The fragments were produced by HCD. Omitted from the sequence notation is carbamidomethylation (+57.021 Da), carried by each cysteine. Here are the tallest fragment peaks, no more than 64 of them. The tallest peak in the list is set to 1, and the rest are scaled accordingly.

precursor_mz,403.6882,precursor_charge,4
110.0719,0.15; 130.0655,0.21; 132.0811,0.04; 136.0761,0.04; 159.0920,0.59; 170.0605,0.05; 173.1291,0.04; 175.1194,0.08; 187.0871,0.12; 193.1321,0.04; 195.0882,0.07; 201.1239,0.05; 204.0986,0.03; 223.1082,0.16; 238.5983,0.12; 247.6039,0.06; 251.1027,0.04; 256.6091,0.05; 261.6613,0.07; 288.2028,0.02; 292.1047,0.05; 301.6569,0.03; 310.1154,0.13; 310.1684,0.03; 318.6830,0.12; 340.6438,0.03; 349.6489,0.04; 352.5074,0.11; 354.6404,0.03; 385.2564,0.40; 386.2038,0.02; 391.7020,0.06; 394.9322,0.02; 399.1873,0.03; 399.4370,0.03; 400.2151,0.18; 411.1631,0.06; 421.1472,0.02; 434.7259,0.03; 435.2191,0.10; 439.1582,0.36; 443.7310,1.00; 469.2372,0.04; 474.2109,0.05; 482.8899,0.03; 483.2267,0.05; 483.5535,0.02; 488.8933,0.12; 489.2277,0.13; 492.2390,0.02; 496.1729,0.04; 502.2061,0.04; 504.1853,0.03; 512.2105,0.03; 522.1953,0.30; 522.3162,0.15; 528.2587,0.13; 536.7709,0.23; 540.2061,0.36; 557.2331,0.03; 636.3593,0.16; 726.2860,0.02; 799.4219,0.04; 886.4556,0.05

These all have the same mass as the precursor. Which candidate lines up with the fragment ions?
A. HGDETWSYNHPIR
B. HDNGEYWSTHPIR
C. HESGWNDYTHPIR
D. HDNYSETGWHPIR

The answer is A. Matched b and y ions per candidate: 18 for A, 6 for B, 7 for C and 6 for D.

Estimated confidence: 99%
Fragment ions: 110.0719 immonium H | 136.0761 immonium Y | 159.0920 immonium W | 175.1194 y_1 | 193.1321 y_3^2 | 195.0882 b_2 | 223.1082 internal SY-CO | 251.1027 internal SY | 261.6613 y_4^2 | 288.2028 y_2 | 292.1047 b_3-H2O | 310.1154 b_3 | 310.1684 y_5-NH3^2 | 318.6830 y_5^2 | 354.6404 b_6-H2O^2 | 385.2564 y_3 | 391.7020 y_6-NH3^2 | 399.1873 p-H2O^4 | 399.4370 p-H2O^4 M+1 | 400.2151 y_6^2 | 411.1631 a_4 | 421.1472 b_4-H2O | 434.7259 y_7-H2O^2 | 435.2191 y_7-NH3^2 | 439.1582 b_4 | 443.7310 y_7^2 | 502.2061 internal SYNH | 512.2105 a_5 | 522.1953 b_5-H2O | 522.3162 y_4 | 528.2587 y_8-NH3^2 | 536.7709 y_8^2 | 540.2061 b_5 | 636.3593 y_5 | 726.2860 b_6 | 799.4219 y_6 | 886.4556 y_7